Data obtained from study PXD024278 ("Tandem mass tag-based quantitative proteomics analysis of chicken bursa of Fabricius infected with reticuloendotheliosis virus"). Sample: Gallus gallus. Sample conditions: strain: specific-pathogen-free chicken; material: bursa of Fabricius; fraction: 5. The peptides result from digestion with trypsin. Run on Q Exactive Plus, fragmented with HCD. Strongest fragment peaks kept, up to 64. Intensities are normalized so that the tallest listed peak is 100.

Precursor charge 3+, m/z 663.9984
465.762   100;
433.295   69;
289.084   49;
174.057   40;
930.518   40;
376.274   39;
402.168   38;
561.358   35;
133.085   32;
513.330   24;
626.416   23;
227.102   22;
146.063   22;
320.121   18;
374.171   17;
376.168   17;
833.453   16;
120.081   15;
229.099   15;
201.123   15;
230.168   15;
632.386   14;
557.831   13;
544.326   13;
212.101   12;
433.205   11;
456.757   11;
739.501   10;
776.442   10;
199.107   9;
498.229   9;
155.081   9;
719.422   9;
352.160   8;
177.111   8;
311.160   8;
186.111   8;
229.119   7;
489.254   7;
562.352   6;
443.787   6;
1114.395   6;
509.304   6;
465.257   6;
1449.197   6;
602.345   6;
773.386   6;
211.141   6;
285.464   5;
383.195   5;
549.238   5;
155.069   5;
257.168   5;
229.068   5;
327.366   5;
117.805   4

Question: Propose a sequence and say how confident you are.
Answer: (ac)-MDLFGDLPEPGGSAQGK(tmt)
P(correct): 99%

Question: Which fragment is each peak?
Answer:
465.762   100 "y8++";
433.295   69 "y2";
289.084   49 "b2";
174.057   40 "b1";
930.518   40 "y8";
376.274   39 "y1";
402.168   38 "b3";
561.358   35 "y3";
133.085   32 "n/a";
513.330   24 "n/a";
626.416   23 "n/a";
227.102   22 "int(PE)";
146.063   22 "a1";
320.121   18 "int(FGD)";
374.171   17 "a3";
376.168   17 "n/a";
833.453   16 "n/a";
120.081   15 "imm(F)";
229.099   15 "n/a";
201.123   15 "int(DL-CO)";
230.168   15 "intact tag";
632.386   14 "y4";
557.831   13 "n/a";
544.326   13 "y3-NH3";
212.101   12 "int(PGG)";
433.205   11 "int(DLFG)";
456.757   11 "y8-H2O++";
739.501   10 "n/a";
776.442   10 "y6";
199.107   9 "int(PE-CO)";
498.229   9 "int(PGGSAQ)";
155.081   9 "int(PG)";
719.422   9 "y5";
352.160   8 "n/a";
177.111   8 "n/a";
311.160   8 "n/a";
186.111   8 "n/a";
229.119   7 "int(DL)";
489.254   7 "n/a";
562.352   6 "n/a";
443.787   6 "n/a";
1114.395   6 "n/a";
509.304   6 "n/a";
465.257   6 "n/a";
1449.197   6 "n/a";
602.345   6 "n/a";
773.386   6 "n/a";
211.141   6 "int(LP)";
285.464   5 "n/a";
383.195   5 "n/a";
549.238   5 "b4";
155.069   5 "n/a";
257.168   5 "n/a";
229.068   5 "n/a";
327.366   5 "n/a";
117.805   4 "n/a"

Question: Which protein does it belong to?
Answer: Integrin-linked kinase-associated serine/threonine phosphatase 2C (ILKAP, E1BYA9), residues 1 to 17.